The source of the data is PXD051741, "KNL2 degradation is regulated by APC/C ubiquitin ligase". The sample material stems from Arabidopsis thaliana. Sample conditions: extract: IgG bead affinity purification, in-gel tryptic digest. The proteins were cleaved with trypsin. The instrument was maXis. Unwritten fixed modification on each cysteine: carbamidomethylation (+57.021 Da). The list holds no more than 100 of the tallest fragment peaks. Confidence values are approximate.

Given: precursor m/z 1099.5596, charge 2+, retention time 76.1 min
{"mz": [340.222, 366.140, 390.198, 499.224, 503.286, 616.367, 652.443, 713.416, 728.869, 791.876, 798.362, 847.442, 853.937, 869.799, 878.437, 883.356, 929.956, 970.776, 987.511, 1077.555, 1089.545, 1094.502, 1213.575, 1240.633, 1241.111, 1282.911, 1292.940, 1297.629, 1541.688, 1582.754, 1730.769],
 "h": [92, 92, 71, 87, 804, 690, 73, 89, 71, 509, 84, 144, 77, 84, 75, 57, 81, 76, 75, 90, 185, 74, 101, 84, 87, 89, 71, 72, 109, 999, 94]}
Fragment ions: 1240.633: y11; 1297.629: y12; 1582.754: y15; 791.876: y15++; 929.956: y17++; 340.222: b3; 503.286: b4; 616.367: b5; 713.416: b6
Best match: [Delta:H(2)C(2)]-SILYIPGMGPLNNEDVTNPK
Posterior probability: 40%
Precursor neutral mass: 2197.105 Da